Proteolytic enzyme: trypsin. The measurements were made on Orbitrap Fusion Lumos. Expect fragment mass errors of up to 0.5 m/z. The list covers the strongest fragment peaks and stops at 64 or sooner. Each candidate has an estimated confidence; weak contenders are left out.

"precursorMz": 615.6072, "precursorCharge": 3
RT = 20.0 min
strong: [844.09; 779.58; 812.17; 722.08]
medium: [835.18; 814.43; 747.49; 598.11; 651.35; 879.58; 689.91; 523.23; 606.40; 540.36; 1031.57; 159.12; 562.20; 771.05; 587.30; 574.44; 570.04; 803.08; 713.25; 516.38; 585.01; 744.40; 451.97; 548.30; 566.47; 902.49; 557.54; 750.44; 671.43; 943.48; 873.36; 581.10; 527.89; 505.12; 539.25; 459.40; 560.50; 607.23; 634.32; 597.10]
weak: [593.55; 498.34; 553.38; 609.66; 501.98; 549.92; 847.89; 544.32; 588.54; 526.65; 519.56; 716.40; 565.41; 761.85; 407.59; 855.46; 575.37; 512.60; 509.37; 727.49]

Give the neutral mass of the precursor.
With 1.00728 as the proton mass, (m/z − 1.00728) × 3 = 1843.800 Da.

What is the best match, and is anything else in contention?
1. SAEDTRNQEYQAM[Oxidation]SAK - 0.99

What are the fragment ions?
{"b2": 159.12, "b9^2": 516.38, "y5": 523.23, "y10^2": 593.55, "b10^2": 598.11, "y6-NH3": 634.32, "y6": 651.35, "y11^2": 671.43, "y12^2": 722.08, "b13^2": 771.05, "y13^2": 779.58, "y7": 814.43, "y14^2": 844.09, "y15^2": 879.58, "b8": 902.49, "y8": 943.48, "b9": 1031.57}

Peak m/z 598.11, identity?
The ion at m/z 598.11 is b10^2, corresponding to the first 10 residues (SAEDTRNQEY), charge 2+.

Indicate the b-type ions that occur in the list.
b2, b8, b9, b10 and b13.

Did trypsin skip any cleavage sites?
Number missed: 1, directly after R6.